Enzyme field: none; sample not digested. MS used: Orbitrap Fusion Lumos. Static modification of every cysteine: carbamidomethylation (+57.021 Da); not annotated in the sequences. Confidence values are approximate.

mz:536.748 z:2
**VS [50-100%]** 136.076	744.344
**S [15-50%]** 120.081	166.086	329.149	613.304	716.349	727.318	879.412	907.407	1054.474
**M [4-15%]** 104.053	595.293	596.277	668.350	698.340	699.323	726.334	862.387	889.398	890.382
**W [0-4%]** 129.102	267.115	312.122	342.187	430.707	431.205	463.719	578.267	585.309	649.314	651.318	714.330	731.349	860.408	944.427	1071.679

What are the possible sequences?
QGRPSSMYF (0.99)

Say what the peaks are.
* 104.053 = imm(M)
* 120.081 = imm(F)
* 136.076 = imm(Y)
* 166.086 = y1+
* 329.149 = y2+
* 342.187 = b3+
* 585.309 = a6+
* 595.293 = b6-H2O+
* 596.277 = b6-NH3+
* 613.304 = b6+
* 716.349 = a7+
* 726.334 = b7-H2O+
* 727.318 = b7-NH3+
* 744.344 = b7+
* 879.412 = a8+
* 889.398 = b8-H2O+
* 890.382 = b8-NH3+
* 907.407 = b8+
* 944.427 = y8+

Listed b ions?
b3, b6, b7 and b8.

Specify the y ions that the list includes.
y1, y2 and y8.

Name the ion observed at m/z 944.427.
That peak, m/z 944.427, is y8+: the last 8 residues (GRPSSMYF), charge 1+.

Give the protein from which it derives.
Regulator of nonsense transcripts 1 (UPF1, Q92900, Homo sapiens), residues 963 to 971.